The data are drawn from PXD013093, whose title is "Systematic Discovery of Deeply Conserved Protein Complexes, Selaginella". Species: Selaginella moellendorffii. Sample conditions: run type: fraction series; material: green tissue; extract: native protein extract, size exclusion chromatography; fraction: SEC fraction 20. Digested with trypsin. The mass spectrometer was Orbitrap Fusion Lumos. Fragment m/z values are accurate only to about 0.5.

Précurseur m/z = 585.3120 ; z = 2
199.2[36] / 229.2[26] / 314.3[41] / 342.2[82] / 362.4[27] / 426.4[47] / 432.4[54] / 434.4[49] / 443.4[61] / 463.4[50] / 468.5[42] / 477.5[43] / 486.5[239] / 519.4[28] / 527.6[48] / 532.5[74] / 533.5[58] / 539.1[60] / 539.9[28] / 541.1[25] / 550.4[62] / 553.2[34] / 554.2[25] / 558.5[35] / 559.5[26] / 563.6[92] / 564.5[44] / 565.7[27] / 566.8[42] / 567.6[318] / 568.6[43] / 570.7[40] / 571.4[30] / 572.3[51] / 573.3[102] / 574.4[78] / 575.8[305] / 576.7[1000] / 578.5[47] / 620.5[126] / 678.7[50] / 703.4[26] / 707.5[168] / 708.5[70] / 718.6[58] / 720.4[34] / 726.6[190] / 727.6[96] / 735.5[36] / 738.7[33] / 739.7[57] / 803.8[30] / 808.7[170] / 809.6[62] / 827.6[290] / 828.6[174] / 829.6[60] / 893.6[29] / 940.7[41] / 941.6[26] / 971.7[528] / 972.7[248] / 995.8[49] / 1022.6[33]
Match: VVYTSSTSAVR [very high]
PTMs: none; Chemical formula: C50H84N14O18; Monoisotopic mass: 1168.6088 Da; Error: +0.6 ppm; Bonds covered: 6 of 10; Stretches of unproven order: S6-T7, S8-V10
Fragment annotation:
432.4 → y4
620.5 → y6
707.5 → y7
808.7 → y8
971.7 → y9
486.5 → y9++
199.2 → b2
362.4 → b3
463.4 → b4
550.4 → b5
738.7 → b7
995.8 → b10
532.5 → b5-H2O
576.7 → p-H2O++
708.5 → y7 M+1
809.6 → y8 M+1
972.7 → y9 M+1